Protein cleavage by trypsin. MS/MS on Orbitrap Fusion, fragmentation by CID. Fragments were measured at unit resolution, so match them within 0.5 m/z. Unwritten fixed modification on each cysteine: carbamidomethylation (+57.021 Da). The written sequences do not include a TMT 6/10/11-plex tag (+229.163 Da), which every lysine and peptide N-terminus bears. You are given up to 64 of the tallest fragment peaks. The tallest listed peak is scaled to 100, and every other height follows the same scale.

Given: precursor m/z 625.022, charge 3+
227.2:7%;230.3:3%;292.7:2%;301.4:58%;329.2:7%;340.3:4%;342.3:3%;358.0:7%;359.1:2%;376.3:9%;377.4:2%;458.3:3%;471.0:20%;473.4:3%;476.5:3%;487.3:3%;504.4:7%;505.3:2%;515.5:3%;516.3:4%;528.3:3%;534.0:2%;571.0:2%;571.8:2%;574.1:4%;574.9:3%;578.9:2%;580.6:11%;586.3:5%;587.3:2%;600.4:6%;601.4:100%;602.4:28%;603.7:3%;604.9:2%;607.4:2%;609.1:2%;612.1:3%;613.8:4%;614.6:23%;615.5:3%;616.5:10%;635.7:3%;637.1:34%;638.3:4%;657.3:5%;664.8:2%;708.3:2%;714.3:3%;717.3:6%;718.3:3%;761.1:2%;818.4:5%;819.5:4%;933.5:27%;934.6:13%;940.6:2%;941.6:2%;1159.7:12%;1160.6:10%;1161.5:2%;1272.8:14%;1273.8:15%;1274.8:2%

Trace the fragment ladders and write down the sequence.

The precursor has m/z 625.022 and charge 3+, which gives a neutral mass of 1872.044 Da.

y ladder as read from the C-terminus, with water plus a proton (19.018) as the base:
y1 376.3: +357.3 = K(+229.16)
y2 504.4: +128.1 = Q
y3 601.4: +97.0 = P
y4 714.3: +112.9 = L/I
y6 940.6: +226.3 = perhaps E + P, or L/I + L/I (order unknown)
Final y -> MH+: 932.5 = a stretch that the mass alone does not identify

We read the b series from the N-terminus, starting from a proton (1.007):
b 473.4: +472.4 = perhaps D + Q, or E + N, or G + W, or R + S, after taking off the terminal +229.16 (order unknown)
b 586.3: +112.9 = L/I
b 717.3: +131.0 = M
b 818.4: +101.1 = T
b 933.5: +115.1 = D
b 1159.7: +226.2 = perhaps E + P, or L/I + L/I (order unknown)
b 1272.8: +113.1 = L/I
(MH+ - H2O) less the final b ion: 582.2 = a stretch that the mass alone does not identify

What the steps support is [472.4 Da]LMTD[226.2 Da]LPQK; they leave the rest open. Read L as L or I.

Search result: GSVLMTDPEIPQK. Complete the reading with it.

472.4 = (tmt)-GSV (calculated 472.285)
226.2 = PE (calculated 226.095)
The whole peptide comes to 1872.043 Da, against 1872.044 measured.

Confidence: 99%
Identified fragments:
301.4 y3^2+
376.3 y1
377.4 y1 iso1
458.3 b7-18^2+
471.0 y6^2+
473.4 b3
487.3 y2-17
504.4 y2
505.3 y2 iso1
528.3 y7^2+
580.6 b9^2+
586.3 b4
587.3 b4 iso1
601.4 y3
602.4 y3 iso1
637.1 b10^2+
714.3 y4
717.3 b5
718.3 b5 iso1
818.4 b6
933.5 b7
934.6 b7 iso1
940.6 y6
1159.7 b9
1160.6 b9 iso1
1272.8 b10